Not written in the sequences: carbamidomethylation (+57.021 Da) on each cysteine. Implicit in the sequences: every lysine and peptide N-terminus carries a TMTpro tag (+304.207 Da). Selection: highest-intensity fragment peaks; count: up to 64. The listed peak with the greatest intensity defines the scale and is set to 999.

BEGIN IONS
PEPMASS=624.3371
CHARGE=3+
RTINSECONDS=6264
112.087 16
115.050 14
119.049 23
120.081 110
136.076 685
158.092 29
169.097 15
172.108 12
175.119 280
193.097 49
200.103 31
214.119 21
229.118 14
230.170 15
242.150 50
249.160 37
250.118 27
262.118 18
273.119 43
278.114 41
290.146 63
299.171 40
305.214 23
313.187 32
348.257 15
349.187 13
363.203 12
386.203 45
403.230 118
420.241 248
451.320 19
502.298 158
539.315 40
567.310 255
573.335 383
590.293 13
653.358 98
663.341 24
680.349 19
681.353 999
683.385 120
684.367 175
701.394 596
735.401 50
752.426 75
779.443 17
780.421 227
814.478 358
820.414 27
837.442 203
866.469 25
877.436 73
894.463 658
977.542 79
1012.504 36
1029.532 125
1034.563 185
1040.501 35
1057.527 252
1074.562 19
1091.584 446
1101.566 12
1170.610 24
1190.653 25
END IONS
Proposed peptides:
- DFNVGGYIQAVLDR - 99%
Formula: C78[13C]7H132N20[15N]2O25
Theoretical neutral mass: 1869.9910 Da
Mass error: -0.8 ppm
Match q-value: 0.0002
Measured neutral mass: 1869.989 Da
Annotation: 112.087 Imm-R-NH3, 115.050 int GG, 120.081 Imm-F, 136.076 Imm-Y, 158.092 y1-NH3, 172.108 int QA-CO, 175.119 y1, 200.103 int QA, 214.119 int NV, 229.118 int LD, 242.150 int IQ, 262.118 int FN, 273.119 y2-NH3, 278.114 int GGY, 290.146 y2, 299.171 int QAV, 305.214 whole tag, 313.187 int IQA, 386.203 y3-NH3, 403.230 y3, 420.241 b1, 502.298 y4, 539.315 a2, 567.310 b2, 573.335 y5, 653.358 a3, 663.341 b3-H2O, 681.353 b3, 683.385 y6-H2O, 684.367 y6-NH3, 701.394 y6, 752.426 a4, 780.421 b4, 814.478 y7, 820.414 b5-NH3, 837.442 b5, 866.469 a6, 877.436 b6-NH3, 894.463 b6, 977.542 y8, 1029.532 a7, 1034.563 y9, 1040.501 b7-NH3, 1057.527 b7, 1074.562 y10-NH3, 1091.584 y10, 1170.610 b8, 1190.653 y11

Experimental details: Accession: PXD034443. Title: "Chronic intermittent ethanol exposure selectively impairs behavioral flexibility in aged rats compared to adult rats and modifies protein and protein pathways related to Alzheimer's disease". The sample originates from Rattus norvegicus. Recorded for this sample: material: hippocampus; time: young adult (8 weeks old at start); tmt mix: ethanol gavage and water gavage rats; fraction: 9. The peptides come from proteins digested with trypsin. Measurements were performed with Q Exactive HF as the instrument.